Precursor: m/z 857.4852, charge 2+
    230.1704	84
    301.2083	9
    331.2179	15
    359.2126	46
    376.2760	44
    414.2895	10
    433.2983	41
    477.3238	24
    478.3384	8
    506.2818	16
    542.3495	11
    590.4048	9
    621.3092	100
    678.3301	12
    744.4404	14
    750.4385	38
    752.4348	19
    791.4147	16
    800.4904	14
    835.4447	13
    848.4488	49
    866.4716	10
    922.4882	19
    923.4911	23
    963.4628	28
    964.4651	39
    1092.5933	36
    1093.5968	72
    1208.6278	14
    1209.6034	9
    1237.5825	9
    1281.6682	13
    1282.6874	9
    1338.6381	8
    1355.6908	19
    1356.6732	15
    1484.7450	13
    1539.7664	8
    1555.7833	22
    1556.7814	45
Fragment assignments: 376.2760 [y1 +K(tmt)], 433.2983 [y2 +G], 301.2083 [b1 +(tmt)-A], 414.2895 [b2 +L], 542.3495 [b3 +Q], 1281.6682 [b10], 1092.5933 [b8-NH3], 230.1704 [tag ion]
Peptide call: (tmt)-ALQYGTVFGN(deam)GK(tmt)
Match confidence: about even
Neutral mass: 1712.956 Da

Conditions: This sample is of Rattus norvegicus origin. Conditions of this sample: material: adenohypophysis; multiplexed conditions: negative control and GnRH (gonadorelin) treated. The digesting enzyme was trypsin. Spectra were acquired by HCD fragmentation; the instrument was Q Exactive HF.